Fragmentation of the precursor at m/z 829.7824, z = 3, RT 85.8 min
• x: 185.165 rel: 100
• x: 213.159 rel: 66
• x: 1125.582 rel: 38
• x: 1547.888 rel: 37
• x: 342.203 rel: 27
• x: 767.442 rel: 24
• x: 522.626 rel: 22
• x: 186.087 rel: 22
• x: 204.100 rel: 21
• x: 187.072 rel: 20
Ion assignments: 204.100 -> y2, 1125.582 -> y10, 1547.888 -> y14, 213.159 -> b2, 342.203 -> b3, 186.087 -> y2-18, 187.072 -> y2-17, 185.165 -> a2
First choice: VLEVM(+15.99)AGSHPIVLPERPEVTLQG, toss-up

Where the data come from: The sample analysed here came from Microbacterium sp. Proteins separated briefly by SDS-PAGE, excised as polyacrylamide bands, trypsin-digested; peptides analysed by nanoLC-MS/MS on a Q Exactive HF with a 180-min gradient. Experimental condition: strain: Viu2A. The proteins underwent trypsin digestion. Acquired on Q Exactive HF.